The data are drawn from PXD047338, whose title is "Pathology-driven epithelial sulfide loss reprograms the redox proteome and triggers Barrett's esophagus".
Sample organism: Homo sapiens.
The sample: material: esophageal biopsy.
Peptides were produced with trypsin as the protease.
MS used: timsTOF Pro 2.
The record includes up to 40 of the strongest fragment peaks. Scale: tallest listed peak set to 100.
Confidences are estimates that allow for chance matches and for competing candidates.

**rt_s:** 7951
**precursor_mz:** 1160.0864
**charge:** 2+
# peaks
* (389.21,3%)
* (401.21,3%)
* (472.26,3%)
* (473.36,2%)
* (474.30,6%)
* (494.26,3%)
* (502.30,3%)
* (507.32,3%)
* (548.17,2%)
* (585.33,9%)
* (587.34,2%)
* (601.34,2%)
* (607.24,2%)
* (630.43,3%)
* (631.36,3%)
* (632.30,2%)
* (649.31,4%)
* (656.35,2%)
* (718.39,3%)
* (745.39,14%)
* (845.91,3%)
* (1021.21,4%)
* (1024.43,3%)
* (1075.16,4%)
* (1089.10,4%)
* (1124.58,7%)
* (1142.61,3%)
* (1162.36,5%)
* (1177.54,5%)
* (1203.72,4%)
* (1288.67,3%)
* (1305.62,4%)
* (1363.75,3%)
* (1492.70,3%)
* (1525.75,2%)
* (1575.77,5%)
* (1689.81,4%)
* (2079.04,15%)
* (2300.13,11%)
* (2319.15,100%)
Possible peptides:
- GLAFIQDPDGYW[+15.9949]IEILNPNK | 40%
- something else | 60%
Measured neutral mass: 2318.158 Da
Peak annotations:
ion	m/z
b4	389.21
y4	472.26
b5	502.30
y5	585.33
b7	745.39
y9	1142.61
b11	1177.54
y10-NH3	1288.67
b13	1492.70
y14	1689.81
p	2319.15